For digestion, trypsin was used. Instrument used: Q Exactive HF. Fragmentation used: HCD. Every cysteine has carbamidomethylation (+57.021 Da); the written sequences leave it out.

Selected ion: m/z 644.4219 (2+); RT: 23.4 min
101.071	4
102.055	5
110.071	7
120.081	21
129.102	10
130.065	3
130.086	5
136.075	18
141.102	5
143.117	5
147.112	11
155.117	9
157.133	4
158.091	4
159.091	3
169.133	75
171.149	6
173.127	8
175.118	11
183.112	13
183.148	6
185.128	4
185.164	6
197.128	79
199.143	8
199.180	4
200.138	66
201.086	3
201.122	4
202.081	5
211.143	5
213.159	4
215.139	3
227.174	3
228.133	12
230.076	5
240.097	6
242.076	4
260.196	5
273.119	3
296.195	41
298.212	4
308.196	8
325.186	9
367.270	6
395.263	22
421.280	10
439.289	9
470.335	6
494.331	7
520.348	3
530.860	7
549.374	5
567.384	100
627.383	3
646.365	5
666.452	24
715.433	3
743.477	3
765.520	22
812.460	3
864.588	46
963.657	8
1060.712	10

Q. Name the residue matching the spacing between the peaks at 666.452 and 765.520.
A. gap=99.068; residue=valine (V); residue mass=99.068

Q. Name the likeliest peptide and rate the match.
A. NLPVVVVPPILK
Est. probability: 0.99

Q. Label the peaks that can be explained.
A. y5 (567.384) | internal PV (197.128) | internal PV-CO (169.133) | a2 (200.138) | y8 (864.588) | internal PVV (296.195) | y6 (666.452) | y7 (765.520) | internal PVVV (395.263) | b2 (228.133) | y1 (147.112) | y10 (1060.712) | y1-H2O (129.102) | internal PPIL (421.280) | b3 (325.186) | internal PPI (308.196) | internal VV (199.143) | y9 (963.657) | internal PVVVV (494.331) | y10^2+ (530.860) | internal LP-CO (183.148) | internal VV-CO (171.149) | y4 (470.335) | y2 (260.196) | internal LP (211.143) | y1-NH3 (130.086) | internal VVV (298.212) | internal IL-CO (199.180) | internal IL (227.174)